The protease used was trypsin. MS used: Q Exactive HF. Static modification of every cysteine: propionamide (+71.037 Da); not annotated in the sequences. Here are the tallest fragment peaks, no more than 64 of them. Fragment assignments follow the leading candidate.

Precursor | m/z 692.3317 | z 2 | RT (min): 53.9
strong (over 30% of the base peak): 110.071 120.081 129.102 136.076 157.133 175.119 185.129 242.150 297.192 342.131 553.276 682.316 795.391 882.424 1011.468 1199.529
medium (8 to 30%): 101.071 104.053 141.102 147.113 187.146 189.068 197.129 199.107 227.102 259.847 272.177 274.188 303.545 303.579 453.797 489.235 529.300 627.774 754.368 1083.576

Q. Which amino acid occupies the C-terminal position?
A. Arginine, R.

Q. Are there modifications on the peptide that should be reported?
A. No, none to report.

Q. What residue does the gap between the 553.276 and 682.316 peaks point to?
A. The gap is 129.040, which matches glutamate (E), residue mass 129.043.

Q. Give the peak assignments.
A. 175.119 -> y1, 553.276 -> y4, 682.316 -> y5, 795.391 -> y6, 882.424 -> y7, 1011.468 -> y8, 1199.529 -> y10, 185.129 -> b2, 242.150 -> b3, 157.133 -> a2, 189.068 -> internal GM, 101.071 -> imm(Q), 104.053 -> imm(M), 136.076 -> imm(Y)

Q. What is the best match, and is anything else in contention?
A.
* ALGMESLESYQR	99%

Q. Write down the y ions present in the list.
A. y1, y4, y5, y6, y7, y8 and y10.

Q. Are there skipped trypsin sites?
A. The peptide contains none.

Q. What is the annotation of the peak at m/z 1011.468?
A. The peak at m/z 1011.468 is the ion y8, which here means the last 8 residues (ESLESYQR), charge 1+.

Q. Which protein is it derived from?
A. Major facilitator superfamily domain-containing protein 4A (MFSD4A, F1MB39), residues 498 to 509.